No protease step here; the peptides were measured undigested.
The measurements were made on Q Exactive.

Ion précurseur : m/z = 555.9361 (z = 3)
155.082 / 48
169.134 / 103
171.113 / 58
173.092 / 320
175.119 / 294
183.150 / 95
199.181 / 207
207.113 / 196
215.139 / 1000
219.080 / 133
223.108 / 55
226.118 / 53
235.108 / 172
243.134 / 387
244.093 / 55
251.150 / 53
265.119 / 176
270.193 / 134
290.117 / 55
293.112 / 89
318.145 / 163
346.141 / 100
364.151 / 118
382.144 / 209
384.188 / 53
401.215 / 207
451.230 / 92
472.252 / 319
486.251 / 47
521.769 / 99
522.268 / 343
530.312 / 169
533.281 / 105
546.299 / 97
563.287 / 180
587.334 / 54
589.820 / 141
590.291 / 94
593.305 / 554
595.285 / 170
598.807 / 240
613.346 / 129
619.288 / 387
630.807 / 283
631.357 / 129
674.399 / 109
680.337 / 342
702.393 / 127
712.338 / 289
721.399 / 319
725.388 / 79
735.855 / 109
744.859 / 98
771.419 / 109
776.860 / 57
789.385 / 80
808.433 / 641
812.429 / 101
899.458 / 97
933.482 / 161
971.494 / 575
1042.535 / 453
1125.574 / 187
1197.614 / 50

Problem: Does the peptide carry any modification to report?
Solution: Yes. Present: oxidation on M5.

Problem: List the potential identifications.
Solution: IEYAM[Oxidation]AYSKAAFER, confident

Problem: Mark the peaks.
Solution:
m/z 175.12: y1
m/z 207.11: int YA-CO
m/z 215.14: a2
m/z 219.08: int AM[Oxidation]
m/z 226.12: y3²⁺
m/z 235.11: int YA
m/z 243.13: b2
m/z 265.12: int EY-CO
m/z 290.12: int AM[Oxidation]A
m/z 293.11: int EY
m/z 346.14: int EYA-H2O
m/z 364.15: int EYA
m/z 382.14: int YAM[Oxidation]
m/z 451.23: y3
m/z 486.25: y8²⁺
m/z 521.77: y9²⁺
m/z 522.27: y4
m/z 563.29: y10-CH4SO²⁺
m/z 593.31: y5
m/z 595.29: y10²⁺
m/z 598.81: y11-CH4SO²⁺
m/z 630.81: y11²⁺
m/z 680.34: y12-CH4SO²⁺
m/z 712.34: y12²⁺
m/z 721.40: y6
m/z 744.86: y13-CH4SO²⁺
m/z 776.86: y13²⁺
m/z 808.43: y7
m/z 971.49: y8
m/z 1042.54: y9
m/z 1125.57: y10-CH4SO

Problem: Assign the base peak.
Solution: m/z 215.139 is due to a2, that is, the first 2 residues (IE), charge 1+, minus CO.

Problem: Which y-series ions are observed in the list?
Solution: y1, y3, y4, y5, y6, y7, y8, y9, y10, y11, y12 and y13.

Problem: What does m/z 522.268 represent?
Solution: The ion y4 gives the peak at m/z 522.268; it corresponds to the last 4 residues (AFER), charge 1+.